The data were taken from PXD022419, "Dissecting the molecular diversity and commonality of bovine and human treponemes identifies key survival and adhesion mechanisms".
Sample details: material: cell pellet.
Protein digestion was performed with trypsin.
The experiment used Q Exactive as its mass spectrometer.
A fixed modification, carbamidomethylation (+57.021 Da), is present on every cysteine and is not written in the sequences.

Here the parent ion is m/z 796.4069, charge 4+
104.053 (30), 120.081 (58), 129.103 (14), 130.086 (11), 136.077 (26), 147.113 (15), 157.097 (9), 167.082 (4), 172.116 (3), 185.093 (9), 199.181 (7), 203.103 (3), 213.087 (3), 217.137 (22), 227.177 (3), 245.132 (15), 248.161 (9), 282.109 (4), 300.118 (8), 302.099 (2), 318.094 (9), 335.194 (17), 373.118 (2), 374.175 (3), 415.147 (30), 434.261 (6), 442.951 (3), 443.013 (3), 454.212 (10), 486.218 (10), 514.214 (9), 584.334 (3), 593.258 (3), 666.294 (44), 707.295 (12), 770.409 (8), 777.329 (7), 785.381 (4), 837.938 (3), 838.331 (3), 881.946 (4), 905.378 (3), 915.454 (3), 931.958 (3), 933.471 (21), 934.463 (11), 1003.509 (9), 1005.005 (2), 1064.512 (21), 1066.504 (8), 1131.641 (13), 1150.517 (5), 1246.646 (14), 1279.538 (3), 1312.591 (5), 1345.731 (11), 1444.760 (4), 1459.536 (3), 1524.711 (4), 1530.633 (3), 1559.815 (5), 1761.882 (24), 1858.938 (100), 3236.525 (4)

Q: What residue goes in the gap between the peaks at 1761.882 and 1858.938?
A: The gap equals 97.056 and corresponds to proline (P), which has a residue mass of 97.053.

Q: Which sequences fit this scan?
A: LINKDDAYMIFPSDDVVDEEGRIIVSTK (0.99)

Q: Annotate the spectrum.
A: 1858.938 y17, 120.081 immonium F, 104.053 immonium M, 415.147 internal-PSDD, 136.077 immonium Y, 1761.882 y16, 217.137 internal-MI-CO, 1064.512 b9, 933.471 b8, 335.194 y3, 245.132 internal-MI, 147.113 y1, 129.103 y1-H2O, 1246.646 y11, 1131.641 y10, 130.086 y1-NH3, 1345.731 y12, 157.097 internal-PS-CO, 514.214 internal-PSDDV, 185.093 internal-PS, 248.161 y2, 1003.509 y18++, 318.094 internal-SDD, 300.118 internal-PSD, 770.409 b7, 199.181 a2, 434.261 y4, 1559.815 y14, 282.109 internal-PSD-H2O, 167.082 internal-PS-H2O, 915.454 b8-H2O, 584.334 b5, 227.177 b2, 837.938 y15++, 302.099 internal-DDA